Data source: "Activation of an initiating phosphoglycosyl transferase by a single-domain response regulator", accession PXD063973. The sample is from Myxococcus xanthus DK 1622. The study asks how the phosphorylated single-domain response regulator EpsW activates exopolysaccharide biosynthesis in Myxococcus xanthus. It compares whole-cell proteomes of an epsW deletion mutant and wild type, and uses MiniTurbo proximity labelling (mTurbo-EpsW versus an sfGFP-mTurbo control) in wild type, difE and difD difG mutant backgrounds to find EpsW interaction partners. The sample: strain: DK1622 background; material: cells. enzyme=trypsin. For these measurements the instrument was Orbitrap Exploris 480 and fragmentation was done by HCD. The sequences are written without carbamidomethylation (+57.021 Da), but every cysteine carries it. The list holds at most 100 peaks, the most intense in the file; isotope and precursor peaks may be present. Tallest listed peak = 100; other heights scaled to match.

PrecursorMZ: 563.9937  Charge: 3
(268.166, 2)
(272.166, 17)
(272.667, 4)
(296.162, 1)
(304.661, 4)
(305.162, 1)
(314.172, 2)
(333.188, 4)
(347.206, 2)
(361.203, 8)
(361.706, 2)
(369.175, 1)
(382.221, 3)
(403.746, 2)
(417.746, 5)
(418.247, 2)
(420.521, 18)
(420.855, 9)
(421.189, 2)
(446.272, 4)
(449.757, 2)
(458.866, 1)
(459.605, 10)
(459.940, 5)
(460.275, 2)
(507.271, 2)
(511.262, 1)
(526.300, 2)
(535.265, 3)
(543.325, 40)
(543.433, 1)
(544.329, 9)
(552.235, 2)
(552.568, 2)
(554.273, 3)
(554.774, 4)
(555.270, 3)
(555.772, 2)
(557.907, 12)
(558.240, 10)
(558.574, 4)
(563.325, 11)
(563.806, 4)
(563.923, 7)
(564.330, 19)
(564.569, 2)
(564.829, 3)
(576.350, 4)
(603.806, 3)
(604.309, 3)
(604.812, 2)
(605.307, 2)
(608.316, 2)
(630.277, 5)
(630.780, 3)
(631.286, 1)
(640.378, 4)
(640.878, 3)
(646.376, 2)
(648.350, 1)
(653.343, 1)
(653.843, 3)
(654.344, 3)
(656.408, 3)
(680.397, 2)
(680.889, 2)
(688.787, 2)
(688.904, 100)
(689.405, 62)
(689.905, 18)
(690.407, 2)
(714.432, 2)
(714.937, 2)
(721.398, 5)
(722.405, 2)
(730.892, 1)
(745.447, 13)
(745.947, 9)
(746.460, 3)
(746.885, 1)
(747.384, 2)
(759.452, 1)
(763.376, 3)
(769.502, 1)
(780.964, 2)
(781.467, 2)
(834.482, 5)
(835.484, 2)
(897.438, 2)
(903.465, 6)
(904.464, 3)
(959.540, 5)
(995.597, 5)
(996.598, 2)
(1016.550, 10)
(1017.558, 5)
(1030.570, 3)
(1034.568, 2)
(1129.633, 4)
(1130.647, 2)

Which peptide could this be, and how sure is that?
* EALPQRPELLPLSAR: 0.99

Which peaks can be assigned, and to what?
y(5)++ (272.166); y(5)++ M+1 (272.667); b(3)-H2O+ (296.162); b(3)+ (314.172); y(3)+ (333.188); int(PQR) (382.221); y(4)+ (446.272); y(12)+++ (459.605); y(12)+++ M+1 (459.940); y(12)+++ M+2 (460.275); int(QRPE) (511.262); y(5)-NH3+ (526.300); y(5)+ (543.325); y(5)+ M+1 (544.329); y(10)++ (576.350); int(PQRPE) (608.316); y(11)++ (640.378); y(11)++ M+1 (640.878); y(6)+ (656.408); y(12)-NH3++ (680.397); y(12)++ (688.904); y(12)++ M+1 (689.405); y(12)++ M+2 (689.905); y(12)++ M+3 (690.407); int(PQRPEL) (721.398); int(PQRPEL) M+1 (722.405); y(13)++ (745.447); y(13)++ M+1 (745.947); y(14)++ (780.964); y(14)++ M+1 (781.467); b(8)-H2O+ (903.465); b(8)-H2O+ M+1 (904.464); y(9)+ (995.597); y(9)+ M+1 (996.598); b(9)-H2O+ (1016.550); b(9)-H2O+ M+1 (1017.558); b(9)+ (1034.568); b(10)-H2O+ (1129.633)